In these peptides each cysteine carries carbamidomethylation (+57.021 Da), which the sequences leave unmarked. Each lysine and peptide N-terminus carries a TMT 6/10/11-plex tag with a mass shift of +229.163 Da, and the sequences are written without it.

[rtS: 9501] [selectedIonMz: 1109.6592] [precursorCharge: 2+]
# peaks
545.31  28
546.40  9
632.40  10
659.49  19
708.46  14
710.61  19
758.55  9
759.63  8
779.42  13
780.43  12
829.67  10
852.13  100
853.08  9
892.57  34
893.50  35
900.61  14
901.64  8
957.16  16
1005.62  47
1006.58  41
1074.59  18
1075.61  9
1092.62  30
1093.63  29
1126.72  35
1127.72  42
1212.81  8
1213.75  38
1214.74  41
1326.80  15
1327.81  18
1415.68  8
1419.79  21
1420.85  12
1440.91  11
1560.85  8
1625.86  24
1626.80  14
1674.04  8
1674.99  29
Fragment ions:
659.49: y4
758.55: y5
829.67: y6
900.61: y7
1126.72: y9
1213.75: y10
1326.80: y11
1674.04: y14
545.31: b3
632.40: b4
779.42: b5
892.57: b6
1005.62: b7
1092.62: b8
1074.59: b8-H2O
546.40: b3 M+1
901.64: y7 M+1
1075.61: b8-H2O M+1
Rank 1: SLDSFLLSPEAAVGLLK, 0.99
Mods: only the fixed ones
Theoretical neutral mass: 2217.3026 Da
Matched intensity: 41%
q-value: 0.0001
Protein match: Transportin-3 (TNPO3, Q9Y5L0)
Location: 547-563
Organism: Homo sapiens
Residues the ladder does not order: S1-D3, P9-E10, G14-K17

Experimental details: The sample under study is from Homo sapiens. Sample conditions: fraction: 5. Enzymatic digestion was performed using trypsin. Which instrument and fragmentation? Orbitrap Fusion Lumos and CID. Fragments were measured at unit resolution, so match them within 0.5 m/z.